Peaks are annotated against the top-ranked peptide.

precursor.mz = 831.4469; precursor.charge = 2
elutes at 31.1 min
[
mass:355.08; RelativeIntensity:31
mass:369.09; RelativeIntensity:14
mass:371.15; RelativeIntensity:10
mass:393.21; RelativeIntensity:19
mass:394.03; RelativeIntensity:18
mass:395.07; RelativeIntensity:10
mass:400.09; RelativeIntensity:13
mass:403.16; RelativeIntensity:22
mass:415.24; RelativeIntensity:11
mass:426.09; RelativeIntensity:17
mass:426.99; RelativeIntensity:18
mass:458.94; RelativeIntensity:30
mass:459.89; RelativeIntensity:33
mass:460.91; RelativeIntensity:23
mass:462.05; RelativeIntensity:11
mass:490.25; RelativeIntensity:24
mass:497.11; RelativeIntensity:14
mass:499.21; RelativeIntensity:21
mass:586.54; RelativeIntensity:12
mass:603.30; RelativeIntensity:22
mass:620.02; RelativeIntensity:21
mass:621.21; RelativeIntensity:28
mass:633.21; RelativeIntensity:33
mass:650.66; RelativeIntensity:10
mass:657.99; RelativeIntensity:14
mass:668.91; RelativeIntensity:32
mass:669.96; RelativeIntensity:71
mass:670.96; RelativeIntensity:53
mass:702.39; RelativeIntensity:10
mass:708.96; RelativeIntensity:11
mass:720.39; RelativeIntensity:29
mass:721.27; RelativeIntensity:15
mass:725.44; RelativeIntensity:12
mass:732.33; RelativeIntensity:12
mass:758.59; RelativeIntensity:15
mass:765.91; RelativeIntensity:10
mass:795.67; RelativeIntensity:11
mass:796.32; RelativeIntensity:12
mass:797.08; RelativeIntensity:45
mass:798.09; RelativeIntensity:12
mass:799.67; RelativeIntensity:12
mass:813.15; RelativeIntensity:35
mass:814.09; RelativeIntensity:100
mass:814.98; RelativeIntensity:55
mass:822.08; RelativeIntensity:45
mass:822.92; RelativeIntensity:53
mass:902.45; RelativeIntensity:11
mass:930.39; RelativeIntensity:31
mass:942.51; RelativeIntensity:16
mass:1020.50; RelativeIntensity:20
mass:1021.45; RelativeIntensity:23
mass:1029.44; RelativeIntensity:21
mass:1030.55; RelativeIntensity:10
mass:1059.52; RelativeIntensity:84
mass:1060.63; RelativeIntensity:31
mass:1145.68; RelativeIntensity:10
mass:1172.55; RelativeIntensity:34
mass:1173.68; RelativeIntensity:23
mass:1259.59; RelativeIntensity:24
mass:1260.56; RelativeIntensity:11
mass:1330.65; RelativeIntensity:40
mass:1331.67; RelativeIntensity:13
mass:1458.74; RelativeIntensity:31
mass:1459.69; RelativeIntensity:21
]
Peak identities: {"y4": 403.16, "y5": 490.25, "y6": 603.30, "y7": 732.33, "y9": 942.51, "y10": 1029.44, "b5": 633.21, "b6": 720.39, "b8": 930.39, "b9": 1059.52, "b10": 1172.55, "b11": 1259.59, "b12": 1330.65, "b13": 1458.74, "b14++": 758.59, "b6-H2O": 702.39, "a8": 902.45, "p-H2O++": 822.08, "b6 M+1": 721.27, "y10 M+1": 1030.55, "b9 M+1": 1060.63, "b10 M+1": 1173.68, "b11 M+1": 1260.56, "b12 M+1": 1331.67, "b13 M+1": 1459.69}
Sequence: RVTFESPLELSAQGK
Conf.: secure, 99%
Mods: none; Calculated monoisotopic mass: 1660.8784 Da; Precursor error: +0.5 ppm; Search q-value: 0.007; Species: Homo sapiens; Measured neutral mass: 1660.879 Da; Cleavage: one end was not made by the enzyme; Order taken from the database: R1-E5, P7-L8

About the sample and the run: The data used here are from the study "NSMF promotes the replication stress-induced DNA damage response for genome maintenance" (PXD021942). Derived from Homo sapiens. Digestion of the proteins employed trypsin. The measurements used Orbitrap Fusion Lumos as the mass spectrometer and CID for fragmentation. The fragment scans are low resolution (about ±0.5 m/z).